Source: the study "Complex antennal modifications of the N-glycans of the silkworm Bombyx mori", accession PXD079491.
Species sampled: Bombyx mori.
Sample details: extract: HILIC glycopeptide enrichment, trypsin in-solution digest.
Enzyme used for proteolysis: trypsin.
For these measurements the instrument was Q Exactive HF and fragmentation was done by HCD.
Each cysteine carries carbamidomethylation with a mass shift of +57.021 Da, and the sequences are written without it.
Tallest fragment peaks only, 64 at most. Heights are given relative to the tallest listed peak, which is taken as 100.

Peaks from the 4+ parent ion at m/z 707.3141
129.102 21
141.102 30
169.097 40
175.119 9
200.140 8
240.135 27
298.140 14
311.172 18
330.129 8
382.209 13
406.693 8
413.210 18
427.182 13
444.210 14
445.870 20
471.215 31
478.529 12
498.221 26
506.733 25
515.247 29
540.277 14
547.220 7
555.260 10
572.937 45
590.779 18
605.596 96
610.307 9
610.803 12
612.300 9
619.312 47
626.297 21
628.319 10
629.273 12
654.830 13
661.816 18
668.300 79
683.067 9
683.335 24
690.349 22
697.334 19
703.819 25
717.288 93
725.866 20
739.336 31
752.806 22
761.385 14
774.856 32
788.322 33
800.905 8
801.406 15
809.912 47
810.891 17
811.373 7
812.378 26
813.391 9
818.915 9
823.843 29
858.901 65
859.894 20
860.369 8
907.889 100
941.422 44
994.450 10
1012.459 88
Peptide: ETAYLEMLTQADDM[Oxidation]WAEMEGGYKK
Reliability: 50%
Competing matches: ETAYLEM[Oxidation]LTQADDMWAEMEGGYKK (5%)
Too few site-determining ions to place the modification firmly.
Fragment annotation (best match):
| m/z | ion |
|---|---|
| 1012.459 | y9 |
| 941.422 | y8 |
| 471.215 | y8(2+) |
| 498.221 | y9-NH3(2+) |
| 812.378 | y7 |
| 506.733 | y9(2+) |
| 994.450 | y9-H2O |
| 406.693 | y7(2+) |